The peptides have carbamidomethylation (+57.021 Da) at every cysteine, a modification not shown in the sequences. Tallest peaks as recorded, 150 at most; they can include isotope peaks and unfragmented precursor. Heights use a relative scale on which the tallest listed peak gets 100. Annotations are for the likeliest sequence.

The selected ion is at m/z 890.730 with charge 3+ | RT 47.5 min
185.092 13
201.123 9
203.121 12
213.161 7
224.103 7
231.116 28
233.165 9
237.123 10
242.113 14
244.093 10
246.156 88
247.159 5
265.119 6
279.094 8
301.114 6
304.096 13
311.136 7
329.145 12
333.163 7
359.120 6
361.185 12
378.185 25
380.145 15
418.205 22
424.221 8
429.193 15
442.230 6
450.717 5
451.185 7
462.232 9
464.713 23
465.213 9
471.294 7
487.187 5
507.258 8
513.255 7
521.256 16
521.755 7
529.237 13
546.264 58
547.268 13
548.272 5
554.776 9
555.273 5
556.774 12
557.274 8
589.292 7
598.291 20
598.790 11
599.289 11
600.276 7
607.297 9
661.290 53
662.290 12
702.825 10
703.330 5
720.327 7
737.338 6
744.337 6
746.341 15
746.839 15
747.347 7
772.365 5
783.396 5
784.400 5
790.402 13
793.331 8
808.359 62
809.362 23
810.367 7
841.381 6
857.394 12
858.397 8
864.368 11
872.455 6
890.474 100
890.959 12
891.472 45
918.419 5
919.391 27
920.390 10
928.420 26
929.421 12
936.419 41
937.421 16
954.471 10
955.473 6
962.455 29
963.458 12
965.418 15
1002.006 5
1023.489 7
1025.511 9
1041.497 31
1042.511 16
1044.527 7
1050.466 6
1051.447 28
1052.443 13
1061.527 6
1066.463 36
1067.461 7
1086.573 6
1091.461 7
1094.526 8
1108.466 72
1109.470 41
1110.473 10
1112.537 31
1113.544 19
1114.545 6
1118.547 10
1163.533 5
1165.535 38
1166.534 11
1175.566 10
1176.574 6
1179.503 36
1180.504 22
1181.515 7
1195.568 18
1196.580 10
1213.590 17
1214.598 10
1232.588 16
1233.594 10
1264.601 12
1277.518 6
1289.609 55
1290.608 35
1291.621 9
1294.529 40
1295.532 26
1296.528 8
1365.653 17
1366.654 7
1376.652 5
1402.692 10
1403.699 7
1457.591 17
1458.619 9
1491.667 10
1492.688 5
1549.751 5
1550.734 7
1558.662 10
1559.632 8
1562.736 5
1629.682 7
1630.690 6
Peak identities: y2 +AR 246.156, y3 +D 361.185, y4 +G 418.205, y5 +Q 546.264, y6 +D 661.290, y7 +F 808.359, y8 +Q 936.419, y9 +D 1051.447, y10 +G 1108.466, y11 +A 1179.503, y12 +D 1294.529, y13 +Y 1457.591, y15 +AT 1629.682, b2 +SP 185.092, b3 +G 242.113, b4 +S 329.145, b5 +L 442.230, b7 +YD 720.327, b8^2 +H 429.193, b9 +A 928.420, b9^2 464.713, b10 +L 1041.497, b10^2 521.256, b11 +A 1112.537, b11^2 556.774, b12 +T 1213.590, b12^2 607.297, b13 +Y 1376.652, b14 +D 1491.667, b14^2 746.341, y5-NH3 529.237, y5-NH3^2 265.119, y8-NH3 919.391, y12-NH3 1277.518, b3-H2O 224.103, b4-H2O 311.136, b5-H2O 424.221, b10-H2O 1023.489, b11-H2O 1094.526, b12-H2O 1195.568, b12-H2O^2 598.291, b14-H2O^2 737.338, int(SL) 201.123, int(DQ) 244.093, int(GDQ) 301.114, int(DAGD) 359.120, int(TYD) 380.145, int(ATYD) 451.185, y2+i 247.159, b9^2+i 465.213, b10^2+i 521.755, y5+i 547.268, y5+2i 548.272, b11^2+i 557.274, b12-H2O^2+i 598.790, b12-H2O^2+2i 599.289, y6+i 662.290, b14^2+i 746.839, b14^2+2i 747.347, y7+i 809.362, y7+2i 810.367, y8-NH3+i 920.390, b9+i 929.421, y8+i 937.421, y9+i 1052.443, y10+i 1109.470, y10+2i 1110.473, b11+i 1113.544, b11+2i 1114.545, y11+i 1180.504, y11+2i 1181.515, b12-H2O+i 1196.580, b12+i 1214.598, y12+i 1295.532, y12+2i 1296.528, y15+i 1630.690
Peptide: SPGSLYDHALATYDAGDQFDQGDAR
Est. probability: 0.99
Lower-ranked matches: none
Modifications: none
Matched intensity: 59%
Bonds covered: 21 of 24
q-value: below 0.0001
Species: Frankia alni
Order not fixed by the main ion series: S1-P2, Y6-D7, A24-R25

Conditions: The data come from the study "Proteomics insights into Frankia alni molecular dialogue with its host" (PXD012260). The sample is from Frankia alni ACN14a. The sample: strain: ACN14a. Protein digestion was performed with trypsin. MS used: Q Exactive.